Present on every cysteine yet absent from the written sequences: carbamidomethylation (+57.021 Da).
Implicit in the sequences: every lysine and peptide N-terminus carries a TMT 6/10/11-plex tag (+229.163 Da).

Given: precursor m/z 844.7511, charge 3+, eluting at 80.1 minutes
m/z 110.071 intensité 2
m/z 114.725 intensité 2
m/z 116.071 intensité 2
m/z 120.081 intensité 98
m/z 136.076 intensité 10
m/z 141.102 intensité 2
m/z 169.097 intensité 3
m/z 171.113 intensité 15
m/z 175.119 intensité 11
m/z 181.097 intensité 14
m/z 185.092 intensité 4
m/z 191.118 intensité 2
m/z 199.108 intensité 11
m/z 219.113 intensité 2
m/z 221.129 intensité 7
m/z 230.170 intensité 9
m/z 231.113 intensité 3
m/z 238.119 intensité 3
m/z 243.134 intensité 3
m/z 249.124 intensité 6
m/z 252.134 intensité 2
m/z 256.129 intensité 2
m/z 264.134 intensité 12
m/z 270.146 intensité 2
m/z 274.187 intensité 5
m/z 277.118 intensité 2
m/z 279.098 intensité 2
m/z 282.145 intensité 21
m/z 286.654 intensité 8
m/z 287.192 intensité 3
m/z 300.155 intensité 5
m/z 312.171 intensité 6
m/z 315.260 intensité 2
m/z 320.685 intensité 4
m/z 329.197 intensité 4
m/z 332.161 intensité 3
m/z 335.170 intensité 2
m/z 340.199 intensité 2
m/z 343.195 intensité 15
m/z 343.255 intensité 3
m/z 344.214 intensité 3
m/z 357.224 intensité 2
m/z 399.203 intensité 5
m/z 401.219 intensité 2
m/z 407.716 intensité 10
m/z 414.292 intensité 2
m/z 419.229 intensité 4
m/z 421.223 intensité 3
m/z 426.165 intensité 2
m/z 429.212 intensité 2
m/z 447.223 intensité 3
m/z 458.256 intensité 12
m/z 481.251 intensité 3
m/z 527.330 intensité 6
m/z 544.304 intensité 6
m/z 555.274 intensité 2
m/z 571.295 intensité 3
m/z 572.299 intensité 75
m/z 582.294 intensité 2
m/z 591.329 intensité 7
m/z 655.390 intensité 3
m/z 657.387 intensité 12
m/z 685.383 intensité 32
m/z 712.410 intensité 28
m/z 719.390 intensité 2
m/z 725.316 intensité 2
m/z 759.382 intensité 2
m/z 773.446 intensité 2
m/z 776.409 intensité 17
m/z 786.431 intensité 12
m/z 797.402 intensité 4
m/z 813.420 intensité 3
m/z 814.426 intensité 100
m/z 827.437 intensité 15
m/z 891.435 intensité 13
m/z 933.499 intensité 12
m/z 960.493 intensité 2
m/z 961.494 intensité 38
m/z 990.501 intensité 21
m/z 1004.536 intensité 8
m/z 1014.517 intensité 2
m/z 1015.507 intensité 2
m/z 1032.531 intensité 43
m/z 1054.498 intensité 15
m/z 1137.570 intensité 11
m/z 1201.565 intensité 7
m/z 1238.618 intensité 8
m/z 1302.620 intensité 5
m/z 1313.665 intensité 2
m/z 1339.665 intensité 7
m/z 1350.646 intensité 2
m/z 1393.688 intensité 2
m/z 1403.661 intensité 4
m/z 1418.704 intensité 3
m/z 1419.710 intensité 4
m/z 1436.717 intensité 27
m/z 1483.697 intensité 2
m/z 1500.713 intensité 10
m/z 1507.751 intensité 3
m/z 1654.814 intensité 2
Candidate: GGNNLEFAPTTFYDGQGLM(ox)VR
Certainty: near certain
Calculated monoisotopic mass: 2531.2318 Da
Error: -0.1 ppm
Matched intensity: 88%
Bond coverage: 19 of 20
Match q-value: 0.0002
Neutral mass: 2531.231 Da
Identified fragments: 814.43 (b6+), 120.08 (imm F), 572.30 (b4+), 1032.53 (b8+), 961.49 (b7+), 685.38 (b5+), 712.41 (y7-CH4SO+), 1436.72 (y13-CH4SO+), 282.15 (int PTT-H2O), 990.50 (y9-CH4SO+), 776.41 (y7+), 827.44 (y8-CH4SO+), 171.11 (int GL), 1054.50 (y9+), 181.10 (int PT-H2O), 891.44 (y8+), 458.26 (b3+), 786.43 (a6+), 657.39 (a5+), 933.50 (a7+), 199.11 (int PT), 175.12 (y1+), 1137.57 (y10-CH4SO+), 1500.71 (y13+), 136.08 (imm Y), 230.17 (cleaved tag), 1238.62 (y11-CH4SO+), 1004.54 (a8+), 221.13 (int TF-CO), 591.33 (y5+), 1201.57 (y10+), 1339.67 (y12-CH4SO+), 249.12 (int TF), 544.30 (a4+), 527.33 (y5-CH4SO+), 300.16 (int PTT), 399.20 (int GNNL), 274.19 (y2+), 1302.62 (y11+), 1403.66 (y12+), 797.40 (b6-NH3+), 169.10 (int AP), 421.22 (y3+), 655.39 (y6-CH4SO+), 287.19 (b1+), 1507.75 (y14-CH4SO+), 231.11 (int TF-H2O), 447.22 (int PTTF), 344.21 (b2+), 243.13 (int LE), 1015.51 (b8-NH3+), 141.10 (int AP-CO), 277.12 (int EF), 555.27 (b4-NH3+), 719.39 (y6+), 725.32 (int PTTFYD), 191.12 (int FA-CO), 426.17 (int FYD), 279.10 (int YD), 357.22 (y3-CH4SO+), 270.15 (int APT), 252.13 (int APT-H2O), 1483.70 (y13-NH3+), 759.38 (y7-NH3+), 1014.52 (b8-H2O+), 1313.67 (b11-H2O+), 219.11 (int FA), 1654.81 (y15-CH4SO+)

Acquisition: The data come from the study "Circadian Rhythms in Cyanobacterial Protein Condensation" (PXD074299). The sample originates from Synechococcus elongatus PCC 7942 = FACHB-805. Pellet and supernatant proteins chloroform-methanol extracted, trypsin digested, TMT labelled and fractionated; nano C18 Reprosil column, 180 min ACN gradient, Orbitrap Fusion Lumos DDA top20 HCD. Sample conditions: strain: PCC 7942; time: dawn; extract: soluble supernatant fraction. Proteolysis: trypsin. MS2 spectra: HCD, acquired on Orbitrap Fusion Lumos.